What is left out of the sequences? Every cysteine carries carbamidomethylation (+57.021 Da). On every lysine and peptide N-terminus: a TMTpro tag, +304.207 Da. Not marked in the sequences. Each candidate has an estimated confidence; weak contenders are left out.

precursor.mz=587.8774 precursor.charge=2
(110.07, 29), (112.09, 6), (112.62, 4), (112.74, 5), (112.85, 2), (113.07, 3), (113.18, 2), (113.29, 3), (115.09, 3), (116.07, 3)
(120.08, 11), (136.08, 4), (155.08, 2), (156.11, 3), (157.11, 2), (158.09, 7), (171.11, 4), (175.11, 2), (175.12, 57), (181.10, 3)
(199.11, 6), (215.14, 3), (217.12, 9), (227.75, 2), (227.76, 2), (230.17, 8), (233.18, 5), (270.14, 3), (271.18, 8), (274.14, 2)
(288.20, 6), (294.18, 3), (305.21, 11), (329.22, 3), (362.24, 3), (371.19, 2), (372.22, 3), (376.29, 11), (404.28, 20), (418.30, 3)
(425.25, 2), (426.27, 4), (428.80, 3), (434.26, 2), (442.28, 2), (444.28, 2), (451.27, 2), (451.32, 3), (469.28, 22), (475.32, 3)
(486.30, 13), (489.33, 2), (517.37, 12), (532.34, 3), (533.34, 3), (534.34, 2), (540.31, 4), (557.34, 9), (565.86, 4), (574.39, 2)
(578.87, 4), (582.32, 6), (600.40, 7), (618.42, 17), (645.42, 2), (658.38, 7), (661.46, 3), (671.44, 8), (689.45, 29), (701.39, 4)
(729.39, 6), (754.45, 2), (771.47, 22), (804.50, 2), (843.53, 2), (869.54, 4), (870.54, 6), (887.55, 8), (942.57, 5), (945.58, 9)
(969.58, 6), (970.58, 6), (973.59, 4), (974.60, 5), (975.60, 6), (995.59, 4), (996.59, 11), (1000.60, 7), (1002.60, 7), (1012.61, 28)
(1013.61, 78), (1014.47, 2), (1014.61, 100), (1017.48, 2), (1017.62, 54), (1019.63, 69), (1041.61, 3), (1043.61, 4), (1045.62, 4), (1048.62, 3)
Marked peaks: 175.12 y1 +R; 288.20 y2 +L; 486.30 y4 +PT; 557.34 y5 +A; 658.38 y6 +T; 771.47 y7 +L; 404.28 b1 +V; 517.37 b2 +L; 618.42 b3 +T; 689.45 b4 +A; 887.55 b6 +PT; 157.11 y1-H2O; 158.09 y1-NH3; 271.18 y2-NH3; 372.22 y3-NH3; 469.28 y4-NH3; 540.31 y5-NH3; 754.45 y7-NH3; 600.40 b3-H2O; 671.44 b4-H2O; 869.54 b6-H2O; 376.29 a1; 661.46 a4; 578.87 p-H2O²⁺; 270.14 internal TAP; 371.19 internal TAPT; 112.09 immonium R-NH3; 305.21 cleaved tag
Best candidate: VLTAPTLR 0.99
Monoisotopic mass: 1173.7406 Da
Error: -0.3 ppm
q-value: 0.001
Protein match: Carbohydrate deacetylase (YDJC, A8MPS7)
Residues: 276-283
Organism: Homo sapiens

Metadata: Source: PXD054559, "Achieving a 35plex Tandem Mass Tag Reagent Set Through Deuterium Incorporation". Sample source (organism): Homo sapiens. Sample conditions: material: cells. The proteins underwent trypsin digestion. These are HCD spectra.